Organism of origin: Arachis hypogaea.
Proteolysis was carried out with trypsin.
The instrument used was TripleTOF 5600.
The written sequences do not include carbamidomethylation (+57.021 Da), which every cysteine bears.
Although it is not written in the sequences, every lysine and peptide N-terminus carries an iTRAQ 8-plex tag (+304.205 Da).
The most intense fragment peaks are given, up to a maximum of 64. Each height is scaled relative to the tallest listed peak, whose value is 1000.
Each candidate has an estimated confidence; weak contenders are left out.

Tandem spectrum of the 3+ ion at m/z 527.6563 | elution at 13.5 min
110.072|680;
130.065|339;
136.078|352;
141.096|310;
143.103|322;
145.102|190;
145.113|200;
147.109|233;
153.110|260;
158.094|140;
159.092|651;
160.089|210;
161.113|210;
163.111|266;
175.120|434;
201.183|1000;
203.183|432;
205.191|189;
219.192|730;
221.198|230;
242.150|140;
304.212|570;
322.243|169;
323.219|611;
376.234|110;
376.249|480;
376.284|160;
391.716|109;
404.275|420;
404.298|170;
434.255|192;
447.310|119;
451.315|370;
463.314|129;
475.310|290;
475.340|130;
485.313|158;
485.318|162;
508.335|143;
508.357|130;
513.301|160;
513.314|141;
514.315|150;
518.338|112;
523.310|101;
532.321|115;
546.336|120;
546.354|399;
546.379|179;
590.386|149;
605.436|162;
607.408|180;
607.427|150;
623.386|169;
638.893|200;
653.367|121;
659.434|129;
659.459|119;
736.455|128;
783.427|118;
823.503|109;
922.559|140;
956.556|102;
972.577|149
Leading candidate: VAAIVTDKR
Assignment confidence: very high, 99%
Modified residues: only the fixed ones
Chemical formula: C56[13C]14H125N19[15N]2O19
Monoisotopic mass: 1579.9871 Da
Mass error: -25.3 ppm
Matched intensity: 20%
Bond coverage: 7 of 8
Precursor neutral mass: 1579.947 Da
Matched peaks: 158.09 y1-17; 175.12 y1; 304.21 y2^2; 376.28 a1; 404.28 b1; 475.31 b2; 546.35 b3; 590.39 y2-17; 607.43 y2; 659.43 b4; 823.50 y4; 922.56 y5; 956.56 b7-18